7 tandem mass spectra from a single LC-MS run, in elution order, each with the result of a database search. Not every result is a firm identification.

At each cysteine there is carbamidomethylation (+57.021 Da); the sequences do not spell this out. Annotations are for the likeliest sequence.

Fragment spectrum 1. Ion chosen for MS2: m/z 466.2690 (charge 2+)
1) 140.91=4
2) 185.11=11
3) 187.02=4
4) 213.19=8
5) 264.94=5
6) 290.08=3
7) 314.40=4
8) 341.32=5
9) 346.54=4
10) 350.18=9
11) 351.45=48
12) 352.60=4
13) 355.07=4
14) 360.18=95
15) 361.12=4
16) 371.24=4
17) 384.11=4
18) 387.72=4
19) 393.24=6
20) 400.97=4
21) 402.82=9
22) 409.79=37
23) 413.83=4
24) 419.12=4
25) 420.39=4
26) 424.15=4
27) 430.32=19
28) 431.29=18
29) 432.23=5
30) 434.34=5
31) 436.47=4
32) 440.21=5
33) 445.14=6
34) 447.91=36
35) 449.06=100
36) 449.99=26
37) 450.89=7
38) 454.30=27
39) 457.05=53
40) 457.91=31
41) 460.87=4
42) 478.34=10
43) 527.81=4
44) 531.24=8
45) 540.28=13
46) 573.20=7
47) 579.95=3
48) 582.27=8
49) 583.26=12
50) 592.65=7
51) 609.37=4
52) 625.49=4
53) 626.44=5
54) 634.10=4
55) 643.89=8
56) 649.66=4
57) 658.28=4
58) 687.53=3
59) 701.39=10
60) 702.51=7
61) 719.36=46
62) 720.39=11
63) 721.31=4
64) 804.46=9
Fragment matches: y3 at 454.30, y4 at 582.27, y5 at 719.36, y5^2 at 360.18, y6^2 at 409.79, b2 at 213.19, b3 at 350.18, b4 at 478.34, b5 at 625.49, y2-NH3 at 290.08, y5-H2O at 701.39, a2 at 185.11, prec-H2O^2 at 457.05, y5 13C at 720.39
Possible peptides: {"IVHKFCK": "good"}
Formula: C43H70N12O9S
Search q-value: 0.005
Residues the ladder does not order: C6-K7

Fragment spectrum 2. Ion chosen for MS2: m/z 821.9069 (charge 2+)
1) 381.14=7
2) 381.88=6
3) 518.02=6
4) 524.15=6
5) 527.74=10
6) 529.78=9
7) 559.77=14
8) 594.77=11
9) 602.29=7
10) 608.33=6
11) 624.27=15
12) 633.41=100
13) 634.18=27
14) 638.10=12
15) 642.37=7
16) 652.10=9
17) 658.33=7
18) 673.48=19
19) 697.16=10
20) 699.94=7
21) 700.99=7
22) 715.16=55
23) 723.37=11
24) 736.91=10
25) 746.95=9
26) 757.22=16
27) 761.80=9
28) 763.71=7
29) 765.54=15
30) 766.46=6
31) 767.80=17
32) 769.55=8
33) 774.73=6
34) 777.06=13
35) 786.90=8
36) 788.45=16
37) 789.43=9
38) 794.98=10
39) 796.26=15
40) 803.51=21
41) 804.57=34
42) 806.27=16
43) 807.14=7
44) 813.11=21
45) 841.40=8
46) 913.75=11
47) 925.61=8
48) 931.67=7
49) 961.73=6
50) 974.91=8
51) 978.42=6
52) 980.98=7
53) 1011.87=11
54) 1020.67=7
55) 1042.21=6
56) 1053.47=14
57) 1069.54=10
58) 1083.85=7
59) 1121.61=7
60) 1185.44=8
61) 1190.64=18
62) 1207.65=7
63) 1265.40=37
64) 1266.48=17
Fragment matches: y5 at 602.29, y6 at 673.48, y7 at 788.45, y8 at 925.61, y9 at 1053.47, y11 at 1265.40, y11^2 at 633.41, y12^2 at 715.16, prec-H2O^2 at 813.11, y7 13C at 789.43, y11 13C at 1266.48
Possible peptides: {"TLYPDQHDAGLQER": "good"}
Formula: C70H107N21O25
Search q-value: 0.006
Residues the ladder does not order: T1-L2, P4-D5, G10-R14

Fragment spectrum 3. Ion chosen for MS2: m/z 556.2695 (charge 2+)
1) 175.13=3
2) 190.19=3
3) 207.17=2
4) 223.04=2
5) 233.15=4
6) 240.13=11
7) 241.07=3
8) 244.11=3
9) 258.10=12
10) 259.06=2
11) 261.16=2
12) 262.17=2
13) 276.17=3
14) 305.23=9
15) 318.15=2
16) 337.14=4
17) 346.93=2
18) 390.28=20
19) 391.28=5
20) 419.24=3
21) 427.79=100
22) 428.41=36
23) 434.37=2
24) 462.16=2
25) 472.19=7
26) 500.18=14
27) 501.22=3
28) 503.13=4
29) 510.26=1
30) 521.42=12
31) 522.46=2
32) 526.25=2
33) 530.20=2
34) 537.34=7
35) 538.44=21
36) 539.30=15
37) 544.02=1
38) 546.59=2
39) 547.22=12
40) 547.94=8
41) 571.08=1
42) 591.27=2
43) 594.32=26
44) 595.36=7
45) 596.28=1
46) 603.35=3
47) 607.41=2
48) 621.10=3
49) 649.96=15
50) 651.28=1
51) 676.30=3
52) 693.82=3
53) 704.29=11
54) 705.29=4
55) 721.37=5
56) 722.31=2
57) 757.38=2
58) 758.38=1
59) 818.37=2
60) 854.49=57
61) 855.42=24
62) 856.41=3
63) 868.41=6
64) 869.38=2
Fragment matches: y1 at 175.13, y2 at 276.17, y3 at 390.28, y4 at 537.34, y5 at 594.32, y6 at 757.38, y7 at 854.49, y7^2 at 427.79, b2 at 258.10, b2-H2O at 240.13, b3-H2O at 337.14, b4-H2O at 500.18, b6-H2O at 704.29, prec-H2O^2 at 547.22, y3 13C at 391.28, y5 13C at 595.36, y6 13C at 758.38, y7 13C at 855.42
Possible peptides: {"EQPYGFNTR": "firm"}
Formula: C49H70N14O16
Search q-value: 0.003
Residues the ladder does not order: E1-Q2

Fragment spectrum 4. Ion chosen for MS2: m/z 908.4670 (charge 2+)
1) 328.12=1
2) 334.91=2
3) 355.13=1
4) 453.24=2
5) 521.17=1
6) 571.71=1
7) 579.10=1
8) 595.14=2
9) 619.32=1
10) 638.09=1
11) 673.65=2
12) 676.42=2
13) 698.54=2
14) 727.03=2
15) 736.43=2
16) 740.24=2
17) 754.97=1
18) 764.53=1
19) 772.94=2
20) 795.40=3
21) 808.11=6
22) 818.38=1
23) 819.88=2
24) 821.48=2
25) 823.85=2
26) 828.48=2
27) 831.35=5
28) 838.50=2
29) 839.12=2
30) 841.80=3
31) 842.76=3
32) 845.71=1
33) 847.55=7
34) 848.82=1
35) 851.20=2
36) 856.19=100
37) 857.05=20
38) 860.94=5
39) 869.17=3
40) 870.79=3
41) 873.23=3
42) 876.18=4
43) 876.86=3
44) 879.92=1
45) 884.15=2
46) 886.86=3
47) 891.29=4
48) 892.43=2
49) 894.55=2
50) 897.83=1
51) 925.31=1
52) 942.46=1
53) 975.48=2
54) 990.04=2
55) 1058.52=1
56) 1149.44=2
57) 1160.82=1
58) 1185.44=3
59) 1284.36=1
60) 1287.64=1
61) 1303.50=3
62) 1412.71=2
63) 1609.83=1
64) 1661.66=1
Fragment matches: nothing assigned
Possible peptides: unassigned

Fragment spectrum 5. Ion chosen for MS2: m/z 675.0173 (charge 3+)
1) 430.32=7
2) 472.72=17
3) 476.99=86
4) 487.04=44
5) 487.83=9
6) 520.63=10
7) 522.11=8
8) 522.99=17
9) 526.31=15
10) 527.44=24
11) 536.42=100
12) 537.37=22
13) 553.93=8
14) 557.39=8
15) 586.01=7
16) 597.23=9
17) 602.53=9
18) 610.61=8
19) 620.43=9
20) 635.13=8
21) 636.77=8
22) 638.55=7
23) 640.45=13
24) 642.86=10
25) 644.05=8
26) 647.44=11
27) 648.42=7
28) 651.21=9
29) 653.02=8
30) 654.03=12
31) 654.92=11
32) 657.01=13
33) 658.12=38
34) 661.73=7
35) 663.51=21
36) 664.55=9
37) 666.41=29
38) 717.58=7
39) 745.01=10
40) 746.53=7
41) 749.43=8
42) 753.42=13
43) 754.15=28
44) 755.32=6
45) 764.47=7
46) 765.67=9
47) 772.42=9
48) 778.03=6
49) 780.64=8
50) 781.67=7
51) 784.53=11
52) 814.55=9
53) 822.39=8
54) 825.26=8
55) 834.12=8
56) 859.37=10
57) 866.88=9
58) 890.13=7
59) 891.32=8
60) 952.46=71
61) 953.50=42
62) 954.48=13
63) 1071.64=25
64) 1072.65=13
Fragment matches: y7 at 784.53, y9 at 952.46, y9^2 at 476.99, y10^2 at 526.31, y12^2 at 647.44, b7 at 859.37, b7^2 at 430.32, b8^2 at 487.04, b9 at 1071.64, b9^2 at 536.42, b11^2 at 620.43, b9-H2O^2 at 527.44, y9 13C at 953.50, b9 13C at 1072.65
Possible peptides: {"QRTIACEIVPAVCGSSFK": "fair"}

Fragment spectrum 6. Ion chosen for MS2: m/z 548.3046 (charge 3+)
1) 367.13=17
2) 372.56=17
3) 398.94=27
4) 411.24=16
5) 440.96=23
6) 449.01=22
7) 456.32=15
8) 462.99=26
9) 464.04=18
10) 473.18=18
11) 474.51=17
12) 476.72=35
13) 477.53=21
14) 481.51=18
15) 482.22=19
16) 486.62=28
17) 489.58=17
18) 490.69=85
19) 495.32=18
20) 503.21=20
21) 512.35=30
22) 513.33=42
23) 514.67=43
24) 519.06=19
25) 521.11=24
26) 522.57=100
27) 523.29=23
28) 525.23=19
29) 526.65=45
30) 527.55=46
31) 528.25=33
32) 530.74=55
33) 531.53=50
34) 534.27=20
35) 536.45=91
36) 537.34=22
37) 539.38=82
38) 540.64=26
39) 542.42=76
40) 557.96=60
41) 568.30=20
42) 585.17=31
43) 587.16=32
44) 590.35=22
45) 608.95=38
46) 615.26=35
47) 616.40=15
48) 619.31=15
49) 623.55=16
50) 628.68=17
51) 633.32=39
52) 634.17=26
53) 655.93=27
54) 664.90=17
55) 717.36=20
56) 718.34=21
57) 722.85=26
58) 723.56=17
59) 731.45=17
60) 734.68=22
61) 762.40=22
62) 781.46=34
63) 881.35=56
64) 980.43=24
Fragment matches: nothing assigned
Possible peptides: not identified

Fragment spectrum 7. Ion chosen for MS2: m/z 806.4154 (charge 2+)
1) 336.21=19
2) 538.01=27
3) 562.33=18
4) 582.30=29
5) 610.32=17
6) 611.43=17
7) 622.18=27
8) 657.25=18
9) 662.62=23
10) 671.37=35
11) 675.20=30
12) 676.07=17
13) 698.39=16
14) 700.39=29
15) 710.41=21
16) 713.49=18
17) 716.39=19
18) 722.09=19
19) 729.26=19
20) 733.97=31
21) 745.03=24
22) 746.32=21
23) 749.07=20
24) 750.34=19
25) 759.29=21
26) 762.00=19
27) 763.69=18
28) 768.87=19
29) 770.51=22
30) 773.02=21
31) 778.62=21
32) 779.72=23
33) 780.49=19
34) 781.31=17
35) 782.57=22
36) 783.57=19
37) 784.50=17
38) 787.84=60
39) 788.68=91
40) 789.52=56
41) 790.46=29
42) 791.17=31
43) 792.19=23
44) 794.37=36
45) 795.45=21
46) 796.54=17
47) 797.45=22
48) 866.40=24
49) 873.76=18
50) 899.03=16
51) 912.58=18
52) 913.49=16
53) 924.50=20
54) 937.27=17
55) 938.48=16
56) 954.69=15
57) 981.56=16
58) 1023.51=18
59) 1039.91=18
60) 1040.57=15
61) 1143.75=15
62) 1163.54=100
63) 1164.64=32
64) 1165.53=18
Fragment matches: y5 at 622.18, y7 at 866.40, y8 at 937.27, y10 at 1163.54, y10^2 at 582.30, b3 at 336.21, b6 at 675.20, b7 at 746.32, b6-H2O at 657.25, prec-H2O^2 at 797.45, b6 13C at 676.07, y10 13C at 1164.64
Possible peptides: {"MGFLPEAMLNYLGR": "speculative"}

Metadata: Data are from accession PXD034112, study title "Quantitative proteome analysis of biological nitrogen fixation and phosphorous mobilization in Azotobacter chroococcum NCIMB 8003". Cells washed in phosphate buffer, sonicated, proteins precipitated with 2D Clean-Up kit, resuspended in urea buffer; label-free LC-MS/MS on Orbitrap Fusion. The sample: organism: Azotobacter chroococcum; strain: NCIMB 8003; material: cells. Digestion protease: trypsin. Instrument: Orbitrap Fusion, CID. MS2 resolution: low (0.5 m/z tolerance).